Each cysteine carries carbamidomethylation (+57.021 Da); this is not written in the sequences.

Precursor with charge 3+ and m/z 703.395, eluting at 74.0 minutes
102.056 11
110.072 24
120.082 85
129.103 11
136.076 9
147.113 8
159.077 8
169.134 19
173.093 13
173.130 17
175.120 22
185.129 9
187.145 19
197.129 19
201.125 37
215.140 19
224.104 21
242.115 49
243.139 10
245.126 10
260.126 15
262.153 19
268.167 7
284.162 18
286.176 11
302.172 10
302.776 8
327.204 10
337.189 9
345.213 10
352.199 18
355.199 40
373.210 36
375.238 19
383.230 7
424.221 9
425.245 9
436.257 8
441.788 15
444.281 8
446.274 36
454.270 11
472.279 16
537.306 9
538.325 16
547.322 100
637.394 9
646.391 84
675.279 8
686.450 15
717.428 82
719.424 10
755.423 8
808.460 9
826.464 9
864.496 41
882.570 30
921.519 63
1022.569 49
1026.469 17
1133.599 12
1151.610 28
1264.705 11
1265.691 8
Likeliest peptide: ASTLVSITALETGFAVTAISR
Confidence: 0.99
Mods: none
Chemical formula: C93H158N24O31
Calculated monoisotopic mass: 2107.1525 Da
Matched intensity: 76%
Backbone bonds with an ion: 16 of 20
Fragment assignments:
102.056  imm E
120.082  imm F
159.077  b2+
173.093  int TA
173.130  int SI-CO
175.120  y1+
185.129  int AL
187.145  int TL-CO
197.129  int TL-H2O
201.125  int SI
215.140  int TL
242.115  b3-H2O+
245.126  y2-NH3+
260.126  b3+
262.153  y2+
268.167  int ITA-H2O
284.162  int STL-H2O
286.176  int ITA
302.172  int STL
345.213  a4+
355.199  b4-H2O+
373.210  b4+
375.238  y3+
444.281  a5+
446.274  y4+
454.270  b5-H2O+
472.279  b5+
547.322  y5+
646.391  y6+
717.428  y7+
826.464  b9-H2O+
864.496  y8+
921.519  y9+
1022.569  y10+
1133.599  y11-H2O+
1151.610  y11+
1264.705  y12+

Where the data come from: The study's record names Mus musculus and Rattus norvegicus. The digest was prepared with trypsin. How were the ions fragmented? By HCD.